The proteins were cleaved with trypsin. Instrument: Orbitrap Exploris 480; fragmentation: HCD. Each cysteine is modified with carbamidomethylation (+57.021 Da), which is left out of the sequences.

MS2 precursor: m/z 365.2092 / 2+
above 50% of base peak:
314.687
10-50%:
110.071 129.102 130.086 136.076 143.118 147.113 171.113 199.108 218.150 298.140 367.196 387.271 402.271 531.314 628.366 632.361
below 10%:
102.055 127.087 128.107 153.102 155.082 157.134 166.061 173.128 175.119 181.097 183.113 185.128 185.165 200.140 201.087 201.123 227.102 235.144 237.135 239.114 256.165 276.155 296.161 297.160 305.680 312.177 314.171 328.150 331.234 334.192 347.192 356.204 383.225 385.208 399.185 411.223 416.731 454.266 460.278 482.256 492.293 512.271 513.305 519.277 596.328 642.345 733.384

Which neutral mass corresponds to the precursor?
The expression (m/z − 1.00728) × 2 evaluates to 728.404 Da.

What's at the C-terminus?
Lysine [K].

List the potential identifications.
1. TPEALAK (firm)

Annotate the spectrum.
y(1)+ +K: 147.113
y(2)+ +A: 218.150
y(3)+ +L: 331.234
y(4)+ +A: 402.271
y(5)+ +E: 531.314
y(6)+ +P: 628.366
y(6)++: 314.687
b(2)+ +TP: 199.108
b(3)+ +E: 328.150
b(4)+ +A: 399.185
b(5)+ +L: 512.271
y(1)-H2O+: 129.102
y(1)-NH3+: 130.086
y(2)-H2O+: 200.140
y(2)-NH3+: 201.123
y(5)-H2O+: 513.305
y(6)-H2O++: 305.680
b(2)-H2O+: 181.097
a(2)+: 171.113
prec-H2O++: 356.204
internal-AL-CO: 157.134
internal-AL: 185.128
internal-EA: 201.087
internal-PE: 227.102
internal-ALA: 256.165
internal-EAL-H2O: 296.161
internal-PEA: 298.140
internal-EAL: 314.171
internal-EALA: 385.208
internal-PEAL: 411.223
Imm-E: 102.055

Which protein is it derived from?
Succinate--CoA ligase [ADP-forming] subunit beta (sucC1, D6B449, Streptomyces albidoflavus), residues 133 to 139.

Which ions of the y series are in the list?
y1, y2, y3, y4, y5 and y6.

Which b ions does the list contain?
b2, b3, b4 and b5.

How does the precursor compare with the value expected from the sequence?
The mass error is -4.1 ppm, as the calculated m/z is 365.2107.